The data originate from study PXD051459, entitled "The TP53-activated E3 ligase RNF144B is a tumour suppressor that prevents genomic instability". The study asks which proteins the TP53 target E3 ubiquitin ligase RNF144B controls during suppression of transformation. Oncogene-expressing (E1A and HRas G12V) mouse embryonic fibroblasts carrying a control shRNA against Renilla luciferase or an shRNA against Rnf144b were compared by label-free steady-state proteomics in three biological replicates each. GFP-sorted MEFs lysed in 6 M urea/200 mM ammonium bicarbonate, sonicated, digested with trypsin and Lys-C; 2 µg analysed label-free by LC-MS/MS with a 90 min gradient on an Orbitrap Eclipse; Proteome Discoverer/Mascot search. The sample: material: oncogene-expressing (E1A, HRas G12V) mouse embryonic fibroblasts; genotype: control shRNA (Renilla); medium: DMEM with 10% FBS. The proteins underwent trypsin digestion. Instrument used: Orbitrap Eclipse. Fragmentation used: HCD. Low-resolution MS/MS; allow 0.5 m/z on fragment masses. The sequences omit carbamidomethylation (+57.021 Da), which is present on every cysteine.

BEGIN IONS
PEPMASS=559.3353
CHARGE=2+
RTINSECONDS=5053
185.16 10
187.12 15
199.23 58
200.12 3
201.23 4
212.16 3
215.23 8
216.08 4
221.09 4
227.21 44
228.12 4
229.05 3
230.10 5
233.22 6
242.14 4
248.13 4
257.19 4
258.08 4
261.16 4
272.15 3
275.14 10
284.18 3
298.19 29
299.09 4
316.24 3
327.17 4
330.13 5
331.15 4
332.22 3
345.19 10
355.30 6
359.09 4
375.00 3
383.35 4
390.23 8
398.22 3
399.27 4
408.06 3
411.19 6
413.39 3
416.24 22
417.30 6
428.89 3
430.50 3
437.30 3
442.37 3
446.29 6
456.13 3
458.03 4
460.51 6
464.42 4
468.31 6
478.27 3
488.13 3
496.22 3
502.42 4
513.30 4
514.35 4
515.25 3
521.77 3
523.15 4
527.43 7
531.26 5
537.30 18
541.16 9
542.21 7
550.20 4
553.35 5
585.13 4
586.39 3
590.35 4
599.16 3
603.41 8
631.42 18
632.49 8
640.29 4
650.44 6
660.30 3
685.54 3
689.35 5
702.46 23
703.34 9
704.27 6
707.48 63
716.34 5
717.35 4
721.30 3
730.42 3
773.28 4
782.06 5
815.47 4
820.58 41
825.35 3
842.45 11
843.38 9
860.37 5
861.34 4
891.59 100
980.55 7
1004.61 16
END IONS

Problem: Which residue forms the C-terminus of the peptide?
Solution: K, that is, lysine.

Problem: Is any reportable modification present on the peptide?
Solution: None to report.

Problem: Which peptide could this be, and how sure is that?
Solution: LLALGIFDQK
Probability correct: 99%

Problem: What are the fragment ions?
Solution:
ion	m/z
a2	199.23
b2	227.21
y2	275.14
b3	298.19
y6-18(2+)	345.19
a4	383.35
y3	390.23
b5	468.31
y4	537.30
y5	650.44
y6-18	689.35
y6	707.48
y7	820.58
y8	891.59
y9	1004.61

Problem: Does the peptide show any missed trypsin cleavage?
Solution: None present.